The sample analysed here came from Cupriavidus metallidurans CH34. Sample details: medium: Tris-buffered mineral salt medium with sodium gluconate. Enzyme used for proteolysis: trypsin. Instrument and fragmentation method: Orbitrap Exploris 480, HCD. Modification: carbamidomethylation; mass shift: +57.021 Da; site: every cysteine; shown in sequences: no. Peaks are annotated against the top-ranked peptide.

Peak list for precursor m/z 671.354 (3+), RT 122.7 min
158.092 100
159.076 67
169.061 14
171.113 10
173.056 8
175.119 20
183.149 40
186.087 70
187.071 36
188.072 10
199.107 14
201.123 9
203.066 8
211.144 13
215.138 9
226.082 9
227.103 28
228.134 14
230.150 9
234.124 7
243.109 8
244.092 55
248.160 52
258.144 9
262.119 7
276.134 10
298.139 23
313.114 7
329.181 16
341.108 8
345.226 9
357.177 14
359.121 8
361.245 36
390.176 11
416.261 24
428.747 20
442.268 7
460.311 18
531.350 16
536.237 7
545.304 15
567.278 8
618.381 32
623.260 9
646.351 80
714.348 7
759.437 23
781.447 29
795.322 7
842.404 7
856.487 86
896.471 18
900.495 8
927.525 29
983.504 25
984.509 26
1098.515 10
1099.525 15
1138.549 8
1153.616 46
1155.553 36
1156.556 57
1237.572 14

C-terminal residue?
R (arginine).

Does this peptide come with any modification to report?
None.

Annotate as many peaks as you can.
175.119 [y1] | 345.226 [y3] | 416.261 [y4] | 545.304 [y5] | 646.351 [y6] | 759.437 [y7] | 856.487 [y8] | 428.747 [y8²⁺] | 927.525 [y9] | 1153.616 [y11] | 244.092 [b3] | 357.177 [b4] | 1156.556 [b11] | 158.092 [y1-NH3] | 226.082 [b3-H2O] | 567.278 [b6-NH3] | 714.348 [b7-NH3] | 842.404 [b8-NH3] | 1138.549 [b11-H2O] | 329.181 [a4] | 159.076 [int AD-CO] | 171.113 [int GL] | 183.149 [int PI-CO] | 187.071 [int AD] | 199.107 [int PE-CO] | 211.144 [int PI] | 215.138 [int IT] | 227.103 [int PE] | 228.134 [int LN] | 234.124 [int NF-CO] | 262.119 [int NF] | 276.134 [int FQ] | 298.139 [int PEA] | 390.176 [int NFQ]

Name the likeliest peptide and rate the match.
GADLLNFQPEAPITEAGLR (99%)

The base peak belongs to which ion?
You are looking at y1-NH3 at m/z 158.092, which corresponds to the last residue (R), charge 1+ after loss of ammonia.